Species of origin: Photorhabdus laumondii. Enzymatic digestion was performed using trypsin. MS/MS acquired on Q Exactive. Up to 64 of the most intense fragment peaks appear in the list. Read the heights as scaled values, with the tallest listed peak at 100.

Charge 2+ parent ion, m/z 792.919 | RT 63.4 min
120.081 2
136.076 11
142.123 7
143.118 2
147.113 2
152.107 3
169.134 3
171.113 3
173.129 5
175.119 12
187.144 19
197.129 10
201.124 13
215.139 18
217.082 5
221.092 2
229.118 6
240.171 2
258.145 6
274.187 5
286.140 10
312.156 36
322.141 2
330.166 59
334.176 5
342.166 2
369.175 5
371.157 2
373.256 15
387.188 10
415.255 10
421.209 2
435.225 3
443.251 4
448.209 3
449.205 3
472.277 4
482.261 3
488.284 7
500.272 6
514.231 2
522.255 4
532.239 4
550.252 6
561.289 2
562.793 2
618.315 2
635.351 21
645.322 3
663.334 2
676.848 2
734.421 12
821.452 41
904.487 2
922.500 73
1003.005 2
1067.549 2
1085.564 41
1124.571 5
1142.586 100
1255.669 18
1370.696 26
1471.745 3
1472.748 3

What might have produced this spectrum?
LTDLGYTSVFDVVR - almost certain, 99%

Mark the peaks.
175.119  y1
274.187  y2
373.256  y3
488.284  y4
635.351  y5
734.421  y6
821.452  y7
922.500  y8
1085.564  y9
1142.586  y10
1255.669  y11
1370.696  y12
1471.745  y13
215.139  b2
330.166  b3
443.251  b4
500.272  b5
663.334  b6
904.487  y8-H2O
1067.549  y9-H2O
1124.571  y10-H2O
562.793  y10-H2O++
676.848  y12-H2O++
197.129  b2-H2O
312.156  b3-H2O
482.261  b5-H2O
645.322  b6-H2O
187.144  a2
415.255  a4
472.277  a5
143.118  LG-CO internal
171.113  LG internal
201.124  DL-CO internal
217.082  TD internal
221.092  GY internal
229.118  DL internal
286.140  DLG internal
322.141  GYT internal
334.176  LGY internal
387.188  TDLG internal
435.225  LGYT internal
449.205  DLGY internal
120.081  immonium F
136.076  immonium Y
1472.748  y13 isotope

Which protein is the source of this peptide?
Virulence plasmid A protein (GPY51_13260, A0A6L9JSS2), residues 22 to 35.

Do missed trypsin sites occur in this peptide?
There are none.

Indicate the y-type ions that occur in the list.
y1, y2, y3, y4, y5, y6, y7, y8, y9, y10, y11, y12 and y13.